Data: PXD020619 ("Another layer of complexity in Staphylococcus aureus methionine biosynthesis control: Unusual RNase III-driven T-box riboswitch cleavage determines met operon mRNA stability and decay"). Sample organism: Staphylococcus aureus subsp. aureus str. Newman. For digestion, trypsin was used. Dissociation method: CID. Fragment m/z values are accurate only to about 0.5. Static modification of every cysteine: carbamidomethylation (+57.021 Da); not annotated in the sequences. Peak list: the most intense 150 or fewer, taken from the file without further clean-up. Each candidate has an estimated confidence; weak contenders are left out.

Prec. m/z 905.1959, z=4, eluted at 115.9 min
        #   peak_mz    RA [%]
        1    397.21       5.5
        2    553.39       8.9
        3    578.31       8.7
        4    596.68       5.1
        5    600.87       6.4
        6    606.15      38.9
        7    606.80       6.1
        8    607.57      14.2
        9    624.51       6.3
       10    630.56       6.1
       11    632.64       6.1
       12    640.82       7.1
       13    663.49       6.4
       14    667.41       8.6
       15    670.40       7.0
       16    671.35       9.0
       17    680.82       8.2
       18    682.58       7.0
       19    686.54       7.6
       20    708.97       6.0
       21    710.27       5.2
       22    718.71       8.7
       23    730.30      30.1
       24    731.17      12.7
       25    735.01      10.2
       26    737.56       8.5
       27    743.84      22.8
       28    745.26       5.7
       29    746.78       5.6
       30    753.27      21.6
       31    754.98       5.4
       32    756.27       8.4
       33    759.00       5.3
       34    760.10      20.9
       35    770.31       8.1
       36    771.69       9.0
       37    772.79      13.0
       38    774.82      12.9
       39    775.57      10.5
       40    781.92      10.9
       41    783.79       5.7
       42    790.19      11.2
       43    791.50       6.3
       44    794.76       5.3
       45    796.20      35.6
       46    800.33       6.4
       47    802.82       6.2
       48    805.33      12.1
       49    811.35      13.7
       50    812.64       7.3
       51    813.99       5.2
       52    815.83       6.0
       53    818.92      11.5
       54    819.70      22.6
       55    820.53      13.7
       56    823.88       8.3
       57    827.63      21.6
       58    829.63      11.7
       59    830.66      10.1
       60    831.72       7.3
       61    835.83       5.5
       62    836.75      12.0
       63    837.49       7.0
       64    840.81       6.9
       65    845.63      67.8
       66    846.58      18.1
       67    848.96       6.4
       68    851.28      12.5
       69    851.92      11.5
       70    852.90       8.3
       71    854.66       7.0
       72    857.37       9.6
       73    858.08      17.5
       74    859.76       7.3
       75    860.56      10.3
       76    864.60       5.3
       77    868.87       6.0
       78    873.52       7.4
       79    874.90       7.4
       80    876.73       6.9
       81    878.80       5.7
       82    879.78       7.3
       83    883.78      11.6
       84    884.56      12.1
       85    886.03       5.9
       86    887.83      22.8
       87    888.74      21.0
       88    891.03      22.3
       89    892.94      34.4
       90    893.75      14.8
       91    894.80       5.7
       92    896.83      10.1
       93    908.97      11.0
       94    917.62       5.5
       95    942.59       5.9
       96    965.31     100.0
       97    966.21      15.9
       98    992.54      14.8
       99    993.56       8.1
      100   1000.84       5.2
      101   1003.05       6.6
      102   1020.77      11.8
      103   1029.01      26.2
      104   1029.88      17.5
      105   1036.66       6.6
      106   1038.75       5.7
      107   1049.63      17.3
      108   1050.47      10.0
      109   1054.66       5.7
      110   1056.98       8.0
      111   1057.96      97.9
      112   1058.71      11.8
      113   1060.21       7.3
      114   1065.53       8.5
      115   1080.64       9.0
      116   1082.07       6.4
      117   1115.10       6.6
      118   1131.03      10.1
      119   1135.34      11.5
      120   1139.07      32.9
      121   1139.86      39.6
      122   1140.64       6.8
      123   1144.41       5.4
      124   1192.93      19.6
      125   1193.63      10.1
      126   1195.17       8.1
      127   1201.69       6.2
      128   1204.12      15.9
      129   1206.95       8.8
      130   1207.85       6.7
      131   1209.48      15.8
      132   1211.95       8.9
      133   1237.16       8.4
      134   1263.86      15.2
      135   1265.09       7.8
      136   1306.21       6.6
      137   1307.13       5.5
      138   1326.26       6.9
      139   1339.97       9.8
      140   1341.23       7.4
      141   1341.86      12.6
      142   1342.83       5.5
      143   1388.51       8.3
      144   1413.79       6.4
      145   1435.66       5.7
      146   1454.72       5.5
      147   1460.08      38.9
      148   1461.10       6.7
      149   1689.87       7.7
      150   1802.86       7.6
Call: YHDADATAFGYEYGQIPQMPVAFQSSK[Label:13C(6)15N(2)]PLIEK[Label:13C(6)15N(2)] (very strong)
Calculated monoisotopic mass: 3616.7519 Da | Precursor error: +0.7 ppm | Explained intensity: 32% | Cleavages seen: 13 of 31 | Protein match: 5'-methylthioadenosine/S-adenosylhomocysteine nucleosidase (mtnN, A6QHE1) | Order taken from the database: Y1-F9, G14-Q15, P17-Q18, P20-V21, F23-S26, P28-K32
Peak assignments:
- y5, 607.57
- y6, 743.84
- y10, 1192.93
- y11, 1263.86
- y13, 1460.08
- y14(2+), 796.20
- y16(2+), 908.97
- y16(3+), 606.15
- y17(2+), 965.31
- y19(2+), 1057.96
- y20(2+), 1139.07
- y21(2+), 1204.12
- b9, 992.54
- b10, 1049.63
- b12, 1341.86
- b15, 1689.87
- b8 or b15(2+), 845.63
- b9 M+1, 993.56
- b10 M+1, 1050.47
- b12 M+1, 1342.83
- y13 M+1, 1461.10